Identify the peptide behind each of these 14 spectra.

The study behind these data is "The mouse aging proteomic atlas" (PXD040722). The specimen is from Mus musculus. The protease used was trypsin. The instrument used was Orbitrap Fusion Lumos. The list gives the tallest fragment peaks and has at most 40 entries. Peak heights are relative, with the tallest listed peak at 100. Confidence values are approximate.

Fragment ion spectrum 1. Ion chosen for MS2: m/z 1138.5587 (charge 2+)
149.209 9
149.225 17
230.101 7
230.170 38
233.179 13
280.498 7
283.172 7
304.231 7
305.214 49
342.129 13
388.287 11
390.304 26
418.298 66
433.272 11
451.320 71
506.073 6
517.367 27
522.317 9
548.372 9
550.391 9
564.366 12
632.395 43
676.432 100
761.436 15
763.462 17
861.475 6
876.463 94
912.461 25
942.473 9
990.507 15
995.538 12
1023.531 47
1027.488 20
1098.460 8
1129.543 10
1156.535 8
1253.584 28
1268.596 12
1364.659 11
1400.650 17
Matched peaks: {"y(1)": 451.320, "y(3)": 676.432, "y(4)": 763.462, "y(5)": 912.461, "y(6)": 1027.488, "y(7)": 1156.535, "y(8)": 1253.584, "y(9)": 1400.650, "b(1)": 418.298, "b(2)": 517.367, "b(3)": 632.395, "b(4)": 761.436, "b(5)": 876.463, "b(6)": 1023.531, "b(9)": 1364.659, "a(1)": 390.304, "a(6)": 995.538, "precursor-H2O++": 1129.543, "internal PED": 342.129, "intact tag": 305.214}
Putative peptide: [+304.2071]-LVDEDFPEDC[+45.9877]SPQK[+304.2071] - 0.90

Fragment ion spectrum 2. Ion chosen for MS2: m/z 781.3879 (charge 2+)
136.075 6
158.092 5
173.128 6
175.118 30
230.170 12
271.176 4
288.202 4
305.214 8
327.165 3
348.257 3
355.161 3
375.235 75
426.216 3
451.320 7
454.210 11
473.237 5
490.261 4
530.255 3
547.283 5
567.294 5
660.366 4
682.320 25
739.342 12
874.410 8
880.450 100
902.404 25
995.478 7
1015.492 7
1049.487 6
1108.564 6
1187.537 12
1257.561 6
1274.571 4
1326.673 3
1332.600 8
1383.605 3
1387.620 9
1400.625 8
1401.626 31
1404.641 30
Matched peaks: {"y(1)": 175.118, "y(2)": 288.202, "y(3)": 375.235, "y(4)": 490.261, "y(5)": 547.283, "y(6)": 660.366, "y(8)": 880.450, "y(9)": 995.478, "y(10)": 1108.564, "b(1)": 454.210, "b(2)": 567.294, "b(3)": 682.320, "b(4)": 739.342, "b(5)": 902.404, "b(6)": 1015.492, "b(8)": 1187.537, "b(9)": 1274.571, "y(1)-NH3": 158.092, "y(2)-NH3": 271.176, "y(4)-NH3": 473.237, "y(5)-NH3": 530.255, "a(1)": 426.216, "a(5)": 874.410, "Imm-Y": 136.075, "intact tag": 305.214}
Putative peptide: [+304.2071]-C[+45.9877]LDGYIGDSIR - 0.90

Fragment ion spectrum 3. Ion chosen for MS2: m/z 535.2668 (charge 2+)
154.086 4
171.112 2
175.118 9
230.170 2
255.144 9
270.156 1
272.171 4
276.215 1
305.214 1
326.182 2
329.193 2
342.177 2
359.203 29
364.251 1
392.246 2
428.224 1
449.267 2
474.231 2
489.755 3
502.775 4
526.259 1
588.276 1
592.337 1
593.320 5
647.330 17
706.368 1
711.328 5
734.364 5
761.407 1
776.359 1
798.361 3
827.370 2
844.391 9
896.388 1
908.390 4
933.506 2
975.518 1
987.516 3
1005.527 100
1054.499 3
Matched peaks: {"y(1)": 175.118, "y(2)": 272.171, "y(3)": 359.203, "y(4)": 474.231, "b(1)": 392.246, "b(2)": 449.267, "b(4)": 711.328, "b(5)": 798.361, "y(2)-NH3": 255.144, "y(3)-NH3": 342.177, "b(4)-CH4SO": 647.330, "b(5)-CH4SO": 734.364, "a(1)": 364.251, "precursor-H2O++": 526.259, "intact tag": 305.214}
Putative peptide: [TMTpro]-SGM[Oxidation]DSPR - 0.99
Bonds covered: 6 of 6

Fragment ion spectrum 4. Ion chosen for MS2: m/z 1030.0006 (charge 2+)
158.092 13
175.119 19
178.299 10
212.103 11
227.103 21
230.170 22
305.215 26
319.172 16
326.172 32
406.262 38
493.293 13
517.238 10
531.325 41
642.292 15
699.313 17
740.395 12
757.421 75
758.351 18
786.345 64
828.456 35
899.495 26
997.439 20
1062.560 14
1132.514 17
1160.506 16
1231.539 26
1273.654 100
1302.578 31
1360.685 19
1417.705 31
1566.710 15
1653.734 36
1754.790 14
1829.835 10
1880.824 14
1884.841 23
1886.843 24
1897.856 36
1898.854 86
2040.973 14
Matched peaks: {"y(1)": 175.119, "y(3)": 319.172, "y(5)": 531.325, "y(7)": 757.421, "y(8)": 828.456, "y(9)": 899.495, "y(10)": 1062.560, "y(12)": 1273.654, "y(13)": 1360.685, "y(14)": 1417.705, "y(15)": 1566.710, "y(16)": 1653.734, "b(1)": 406.262, "b(2)": 493.293, "b(3)": 642.292, "b(4)": 699.313, "b(5)": 786.345, "b(7)": 997.439, "b(8)": 1160.506, "b(9)": 1231.539, "b(10)": 1302.578, "y(1)-NH3": 158.092, "y(7)-NH3": 740.395, "a(5)": 758.351, "a(8)": 1132.514, "internal PN": 212.103, "internal PE": 227.103, "internal PEV": 326.172, "internal PNYAA": 517.238, "intact tag": 305.215}
Putative peptide: [+304.2071]-TSC[+45.9877]GSPNYAAPEVISGR - 0.90

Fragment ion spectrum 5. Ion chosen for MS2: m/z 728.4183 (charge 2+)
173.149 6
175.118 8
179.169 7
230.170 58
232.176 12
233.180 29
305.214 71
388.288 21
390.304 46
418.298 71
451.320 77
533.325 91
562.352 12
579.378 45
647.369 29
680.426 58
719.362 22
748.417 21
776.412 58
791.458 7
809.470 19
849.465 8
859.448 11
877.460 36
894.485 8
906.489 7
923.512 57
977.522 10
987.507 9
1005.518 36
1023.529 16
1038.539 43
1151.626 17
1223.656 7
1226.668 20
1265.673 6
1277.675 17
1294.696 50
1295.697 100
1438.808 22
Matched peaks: {"y(1)": 451.320, "y(2)": 579.378, "y(3)": 680.426, "y(4)": 809.470, "y(5)": 923.512, "y(6)": 1038.539, "b(1)": 418.298, "b(2)": 533.325, "b(3)": 647.369, "b(4)": 776.412, "b(5)": 877.460, "b(6)": 1005.518, "y(2)-NH3": 562.352, "y(4)-H2O": 791.458, "y(5)-NH3": 906.489, "b(5)-H2O": 859.448, "b(6)-H2O": 987.507, "a(1)": 390.304, "a(4)": 748.417, "a(5)": 849.465, "a(6)": 977.522, "intact tag": 305.214}
Putative peptide: [TMTpro]-IDNETQK[TMTpro] - 0.99
Bonds covered: 6 of 6

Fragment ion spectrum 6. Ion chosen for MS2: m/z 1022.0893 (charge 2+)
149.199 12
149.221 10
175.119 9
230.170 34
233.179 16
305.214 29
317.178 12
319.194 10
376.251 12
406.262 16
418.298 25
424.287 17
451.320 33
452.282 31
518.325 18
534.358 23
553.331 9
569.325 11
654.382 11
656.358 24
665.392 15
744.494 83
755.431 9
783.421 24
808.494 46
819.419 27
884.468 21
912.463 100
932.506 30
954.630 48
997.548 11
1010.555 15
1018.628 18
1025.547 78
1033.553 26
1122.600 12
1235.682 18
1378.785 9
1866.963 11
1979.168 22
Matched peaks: {"y(1)": 451.320, "y(4)": 808.494, "y(6)": 1018.628, "b(1)": 452.282, "b(2)": 553.331, "b(3)": 654.382, "b(4)": 783.421, "b(5)": 912.463, "b(6)": 1025.547, "b(7)": 1122.600, "b(8)": 1235.682, "y(2)-CH4SO": 534.358, "y(4)-CH4SO": 744.494, "y(6)-CH4SO": 954.630, "a(1)": 424.287, "a(5)": 884.468, "a(6)": 997.548, "intact tag": 305.214}
Putative peptide: [TMTpro]-FTTEELPLPLM[Oxidation]K[TMTpro] - 0.99
Bonds covered: 9 of 11

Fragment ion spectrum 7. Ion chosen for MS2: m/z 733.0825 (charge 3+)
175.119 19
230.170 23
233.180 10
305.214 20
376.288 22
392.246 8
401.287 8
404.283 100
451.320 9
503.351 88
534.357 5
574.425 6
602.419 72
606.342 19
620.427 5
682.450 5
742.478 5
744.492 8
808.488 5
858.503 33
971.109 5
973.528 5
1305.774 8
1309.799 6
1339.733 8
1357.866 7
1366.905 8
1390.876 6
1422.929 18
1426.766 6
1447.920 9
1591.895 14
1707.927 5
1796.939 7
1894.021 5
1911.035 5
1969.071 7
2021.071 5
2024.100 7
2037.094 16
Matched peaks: {"y(1)": 175.119, "y(3)": 401.287, "y(7)": 858.503, "y(8)": 973.528, "y(11)": 1591.895, "b(1)": 392.246, "b(3)": 606.342, "b(7)": 1339.733, "b(8)": 1426.766, "b(11)": 1796.939, "intact tag": 305.214}
Putative peptide: [TMTpro]-SVDGK[TMTpro]EDSIQELLR - 0.99
Bonds covered: 7 of 13

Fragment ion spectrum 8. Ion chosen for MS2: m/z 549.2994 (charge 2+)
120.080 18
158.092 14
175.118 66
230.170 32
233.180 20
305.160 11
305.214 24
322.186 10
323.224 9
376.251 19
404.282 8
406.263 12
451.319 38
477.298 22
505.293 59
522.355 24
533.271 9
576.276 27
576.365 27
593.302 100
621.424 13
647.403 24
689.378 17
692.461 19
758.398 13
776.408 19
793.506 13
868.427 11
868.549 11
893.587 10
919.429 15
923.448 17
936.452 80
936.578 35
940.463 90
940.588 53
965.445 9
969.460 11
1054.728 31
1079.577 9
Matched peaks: {"y(1)": 175.118, "y(2)": 322.186, "y(5)": 593.302, "b(1)": 376.251, "b(2)": 505.293, "b(4)": 689.378, "b(5)": 776.408, "y(1)-NH3": 158.092, "y(2)-NH3": 305.160, "y(5)-NH3": 576.276, "b(5)-H2O": 758.398, "a(2)": 477.298, "Imm-F": 120.080, "intact tag": 305.214}
Putative peptide: [TMTpro]-AEPSSFR - 0.99
Bonds covered: 5 of 6

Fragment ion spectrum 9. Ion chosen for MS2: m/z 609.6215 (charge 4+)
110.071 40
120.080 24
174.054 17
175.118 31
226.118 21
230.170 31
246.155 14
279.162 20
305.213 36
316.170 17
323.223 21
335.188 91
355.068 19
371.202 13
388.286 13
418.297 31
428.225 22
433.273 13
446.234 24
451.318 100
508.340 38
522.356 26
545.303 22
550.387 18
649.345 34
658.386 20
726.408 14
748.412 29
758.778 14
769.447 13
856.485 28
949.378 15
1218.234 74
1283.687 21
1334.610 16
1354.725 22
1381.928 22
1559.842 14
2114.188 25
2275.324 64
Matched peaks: {"y(1)": 451.318, "y(2)": 550.387, "y(9)": 1381.928, "b(1)": 418.297, "b(11)-NH3": 1559.842, "precursor++": 1218.234, "Imm-F": 120.080, "intact tag": 305.213}
Putative peptide: [TMTpro]-ISASEFDRPLRPIVVK[TMTpro] - 0.90
Bonds covered: 4 of 15

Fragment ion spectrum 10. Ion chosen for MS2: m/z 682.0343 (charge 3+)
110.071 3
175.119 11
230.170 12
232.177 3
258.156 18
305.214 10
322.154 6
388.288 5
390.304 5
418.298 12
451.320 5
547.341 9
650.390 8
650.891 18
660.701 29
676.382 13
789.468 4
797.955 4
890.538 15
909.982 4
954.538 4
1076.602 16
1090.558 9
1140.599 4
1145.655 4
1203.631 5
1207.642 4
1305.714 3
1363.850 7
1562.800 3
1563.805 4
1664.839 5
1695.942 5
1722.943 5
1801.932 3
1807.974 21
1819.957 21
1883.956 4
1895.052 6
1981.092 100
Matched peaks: {"y(1)": 175.119, "y(2)": 322.154, "y(5)": 954.538, "y(7)": 1140.599, "b(1)": 418.298, "b(2)": 547.341, "b(3)": 676.382, "b(4)": 789.468, "b(7)": 1090.558, "b(10)": 1722.943, "y(2)-CH4SO": 258.156, "y(5)-CH4SO": 890.538, "y(7)-CH4SO": 1076.602, "y(11)-CH4SO": 1562.800, "a(1)": 390.304, "precursor-CH4SO+++": 660.701, "intact tag": 305.214, "y(11)-CH4SO iso1": 1563.805}
Putative peptide: [TMTpro]-LEELDADK[TMTpro]AEM[Oxidation]R - 0.99
Bonds covered: 8 of 11

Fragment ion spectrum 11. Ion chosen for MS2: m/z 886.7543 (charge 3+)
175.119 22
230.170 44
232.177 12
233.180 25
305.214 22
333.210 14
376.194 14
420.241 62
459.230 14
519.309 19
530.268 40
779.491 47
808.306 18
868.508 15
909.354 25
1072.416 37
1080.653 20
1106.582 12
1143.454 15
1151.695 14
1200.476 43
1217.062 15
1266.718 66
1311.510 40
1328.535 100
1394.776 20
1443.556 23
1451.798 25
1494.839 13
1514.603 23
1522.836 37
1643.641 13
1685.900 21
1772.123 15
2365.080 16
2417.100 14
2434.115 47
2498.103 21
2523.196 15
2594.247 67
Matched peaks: {"y(1)": 175.119, "y(3)": 376.194, "b(1)": 420.241, "b(2)": 519.309, "b(4)": 1080.653, "b(5)": 1151.695, "b(6)": 1266.718, "b(7)": 1394.776, "b(8)": 1451.798, "b(9)": 1522.836, "b(10)": 1685.900, "y(4)-CH4SO": 459.230, "y(5)-CH4SO": 530.268, "y(7)-CH4SO": 808.306, "y(8)-CH4SO": 909.354, "y(9)-CH4SO": 1072.416, "y(10)-CH4SO": 1143.454, "y(11)-CH4SO": 1200.476, "y(12)-CH4SO": 1328.535, "y(13)-CH4SO": 1443.556, "y(14)-CH4SO": 1514.603, "y(15)-CH4SO": 1643.641, "a(9)": 1494.839, "intact tag": 305.214}
Putative peptide: [+304.2071]-DVK[+304.2071]EADQGAYTC[+45.9877]EAM[+15.9949]NSR - 0.90

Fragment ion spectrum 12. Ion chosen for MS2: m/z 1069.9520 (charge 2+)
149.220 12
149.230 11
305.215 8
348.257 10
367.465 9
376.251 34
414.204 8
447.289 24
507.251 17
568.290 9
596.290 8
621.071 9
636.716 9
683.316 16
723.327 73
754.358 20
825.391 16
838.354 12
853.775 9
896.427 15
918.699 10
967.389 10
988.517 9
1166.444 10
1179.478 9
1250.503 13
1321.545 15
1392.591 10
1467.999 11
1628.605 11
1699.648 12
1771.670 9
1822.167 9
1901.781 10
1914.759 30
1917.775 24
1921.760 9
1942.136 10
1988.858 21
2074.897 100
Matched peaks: {"y(5)": 507.251, "y(7)": 723.327, "y(8)": 838.354, "y(9)": 967.389, "b(1)": 376.251, "b(2)": 447.289, "b(3)": 596.290, "b(4)": 683.316, "b(5)": 754.358, "b(6)": 825.391, "b(7)": 896.427, "y(11)-CH4SO": 1179.478, "y(13)-CH4SO": 1321.545, "y(14)-CH4SO": 1392.591, "y(16)-CH4SO": 1628.605, "y(17)-CH4SO": 1699.648, "a(1)": 348.257, "a(3)": 568.290, "intact tag": 305.215}
Putative peptide: [+304.2071]-AAC[+45.9877]SAAAM[+15.9949]EEDSEASSSR - 0.90

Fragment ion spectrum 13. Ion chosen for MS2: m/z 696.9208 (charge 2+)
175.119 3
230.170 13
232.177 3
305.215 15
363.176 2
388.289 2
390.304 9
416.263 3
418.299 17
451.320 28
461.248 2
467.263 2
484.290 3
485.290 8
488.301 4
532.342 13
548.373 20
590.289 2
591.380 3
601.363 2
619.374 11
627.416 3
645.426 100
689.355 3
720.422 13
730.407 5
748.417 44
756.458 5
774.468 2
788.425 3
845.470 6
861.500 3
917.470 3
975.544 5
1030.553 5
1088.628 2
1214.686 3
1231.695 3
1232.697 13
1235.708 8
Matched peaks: {"y(1)": 451.320, "y(2)": 548.373, "y(3)": 645.426, "y(4)": 774.468, "y(5)": 861.500, "y(6)": 975.544, "b(1)": 418.299, "b(2)": 532.342, "b(3)": 619.374, "b(4)": 748.417, "b(5)": 845.470, "y(3)-H2O": 627.416, "y(4)-H2O": 756.458, "b(3)-H2O": 601.363, "b(4)-H2O": 730.407, "a(1)": 390.304, "a(3)": 591.380, "a(4)": 720.422, "intact tag": 305.215}
Putative peptide: [TMTpro]-LNSEPPK[TMTpro] - 0.99
Bonds covered: 6 of 6

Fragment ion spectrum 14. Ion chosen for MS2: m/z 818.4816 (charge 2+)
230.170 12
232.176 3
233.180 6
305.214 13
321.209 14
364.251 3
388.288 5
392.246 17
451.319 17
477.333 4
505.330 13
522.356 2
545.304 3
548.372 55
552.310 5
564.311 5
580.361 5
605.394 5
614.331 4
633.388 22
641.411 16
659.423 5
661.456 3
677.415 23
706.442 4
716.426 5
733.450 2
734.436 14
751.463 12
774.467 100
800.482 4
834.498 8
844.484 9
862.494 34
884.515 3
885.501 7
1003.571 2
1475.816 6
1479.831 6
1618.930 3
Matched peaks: {"y(1)": 451.319, "y(2)": 580.361, "y(3)": 677.415, "y(4)": 774.467, "y(6)": 1003.571, "b(1)": 392.246, "b(2)": 505.330, "b(3)": 633.388, "b(4)": 734.436, "b(5)": 862.494, "y(5)-H2O": 884.515, "y(5)-NH3": 885.501, "b(4)-H2O": 716.426, "b(5)-H2O": 844.484, "a(1)": 364.251, "a(2)": 477.333, "a(3)": 605.394, "a(4)": 706.442, "a(5)": 834.498, "intact tag": 305.214}
Putative peptide: [TMTpro]-SLQTQPPEK[TMTpro] - 0.99
Bonds covered: 8 of 8